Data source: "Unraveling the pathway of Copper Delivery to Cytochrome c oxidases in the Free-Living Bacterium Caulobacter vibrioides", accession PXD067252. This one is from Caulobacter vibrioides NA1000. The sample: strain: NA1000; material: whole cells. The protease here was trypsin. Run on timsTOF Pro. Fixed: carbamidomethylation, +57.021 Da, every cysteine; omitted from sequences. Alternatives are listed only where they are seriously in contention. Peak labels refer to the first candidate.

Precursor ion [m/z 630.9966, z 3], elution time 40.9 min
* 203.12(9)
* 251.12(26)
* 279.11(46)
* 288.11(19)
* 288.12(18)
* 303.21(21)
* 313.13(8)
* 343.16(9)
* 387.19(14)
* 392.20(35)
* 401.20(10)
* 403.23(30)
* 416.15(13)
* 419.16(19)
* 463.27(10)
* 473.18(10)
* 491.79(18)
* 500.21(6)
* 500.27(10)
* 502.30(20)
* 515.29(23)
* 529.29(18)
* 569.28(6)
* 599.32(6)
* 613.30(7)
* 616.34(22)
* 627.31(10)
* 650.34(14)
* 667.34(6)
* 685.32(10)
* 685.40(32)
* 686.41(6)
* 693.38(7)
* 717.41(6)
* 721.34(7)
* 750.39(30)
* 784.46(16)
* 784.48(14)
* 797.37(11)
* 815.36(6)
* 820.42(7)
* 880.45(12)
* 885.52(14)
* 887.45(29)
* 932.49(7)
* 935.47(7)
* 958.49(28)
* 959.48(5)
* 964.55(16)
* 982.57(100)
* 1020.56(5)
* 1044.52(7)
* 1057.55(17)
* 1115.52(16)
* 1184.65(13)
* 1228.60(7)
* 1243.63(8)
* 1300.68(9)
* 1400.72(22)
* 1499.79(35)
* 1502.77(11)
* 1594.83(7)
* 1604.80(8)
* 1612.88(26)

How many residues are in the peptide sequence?
The peptide has 17 residues.

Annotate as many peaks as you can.
y2 +KR 303.21, y4 +PD 515.29, y6 +GL 685.40, y7 +V 784.46, y8 +T 885.52, y9 +P 982.57, y9(2+) 491.79, y11 +AM 1184.65, y12(2+) +D 650.34, y13 +T 1400.72, y14 +V 1499.79, y14(2+) 750.39, y15 +L 1612.88, b2 +FM 279.11, b3 +L 392.20, y9-18 964.55, a2 251.12, int TDA 288.12, int VTDA 387.19, int TDAM 419.16

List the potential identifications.
* FMLVTDAMPTVGLPDKR | high
Likely co-fragmented peptide: DHYGLTQLVLHPETPGFNVVER [z=4] - y3 403.23, b4 473.18, y4 502.30, b14 1604.80